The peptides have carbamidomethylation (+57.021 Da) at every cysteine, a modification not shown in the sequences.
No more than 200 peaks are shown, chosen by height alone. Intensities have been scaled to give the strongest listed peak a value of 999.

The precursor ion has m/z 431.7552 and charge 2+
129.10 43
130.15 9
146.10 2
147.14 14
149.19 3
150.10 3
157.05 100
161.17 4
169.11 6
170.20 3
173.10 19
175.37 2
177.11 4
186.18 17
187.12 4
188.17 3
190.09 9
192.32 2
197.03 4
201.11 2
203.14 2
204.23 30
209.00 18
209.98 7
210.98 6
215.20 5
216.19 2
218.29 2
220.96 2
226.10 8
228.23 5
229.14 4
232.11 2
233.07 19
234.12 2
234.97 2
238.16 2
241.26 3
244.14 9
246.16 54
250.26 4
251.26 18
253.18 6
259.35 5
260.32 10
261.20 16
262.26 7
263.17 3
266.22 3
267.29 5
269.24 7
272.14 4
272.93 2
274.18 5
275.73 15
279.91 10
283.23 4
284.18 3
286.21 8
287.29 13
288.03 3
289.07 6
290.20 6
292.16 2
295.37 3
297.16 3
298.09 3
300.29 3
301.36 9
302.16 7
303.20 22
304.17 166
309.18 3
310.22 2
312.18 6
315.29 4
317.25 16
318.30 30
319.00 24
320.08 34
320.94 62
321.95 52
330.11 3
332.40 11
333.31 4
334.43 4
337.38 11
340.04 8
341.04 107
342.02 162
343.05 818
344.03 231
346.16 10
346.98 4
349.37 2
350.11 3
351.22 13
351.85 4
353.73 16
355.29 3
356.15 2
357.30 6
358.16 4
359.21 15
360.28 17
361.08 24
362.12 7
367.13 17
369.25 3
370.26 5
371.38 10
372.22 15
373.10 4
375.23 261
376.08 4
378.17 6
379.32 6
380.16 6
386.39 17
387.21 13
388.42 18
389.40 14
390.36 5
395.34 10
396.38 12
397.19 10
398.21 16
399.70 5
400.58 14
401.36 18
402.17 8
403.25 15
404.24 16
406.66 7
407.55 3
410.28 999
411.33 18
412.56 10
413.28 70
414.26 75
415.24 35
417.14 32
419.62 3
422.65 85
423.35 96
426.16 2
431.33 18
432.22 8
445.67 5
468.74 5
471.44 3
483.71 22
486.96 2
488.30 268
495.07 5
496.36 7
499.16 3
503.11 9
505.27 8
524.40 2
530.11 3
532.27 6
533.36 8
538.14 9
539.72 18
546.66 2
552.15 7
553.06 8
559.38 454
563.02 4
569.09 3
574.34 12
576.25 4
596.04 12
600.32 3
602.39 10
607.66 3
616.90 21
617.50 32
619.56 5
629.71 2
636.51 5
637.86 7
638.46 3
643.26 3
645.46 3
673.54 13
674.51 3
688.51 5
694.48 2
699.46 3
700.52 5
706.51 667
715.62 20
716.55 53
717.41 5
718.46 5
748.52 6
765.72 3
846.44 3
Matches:
* (carb)-LFALEVK - 0.80
* another sequence or form - 0.20
Interpreted peaks: 157.05 b1, 246.16 y2, 304.17 b2, 375.23 b3 or y3, 422.65 precursor-H2O++, 488.30 y4 or b4, 559.38 y5, 617.50 b5, 706.51 y6, 716.55 b6, 717.41 b6 isotope

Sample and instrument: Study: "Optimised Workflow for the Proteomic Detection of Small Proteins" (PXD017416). Sample from Bacillus subtilis subsp. subtilis str. 168. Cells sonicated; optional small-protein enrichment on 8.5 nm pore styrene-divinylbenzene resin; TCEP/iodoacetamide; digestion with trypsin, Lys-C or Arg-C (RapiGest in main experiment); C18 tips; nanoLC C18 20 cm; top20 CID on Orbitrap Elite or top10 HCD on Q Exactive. Conditions of this sample: strain: 168 trp+; material: cells; extract: Lys-C digest; method: LTQ Orbitrap Elite, CID. Enzyme: trypsin. Fragmentation = CID. The fragment scans are low resolution (about ±0.5 m/z).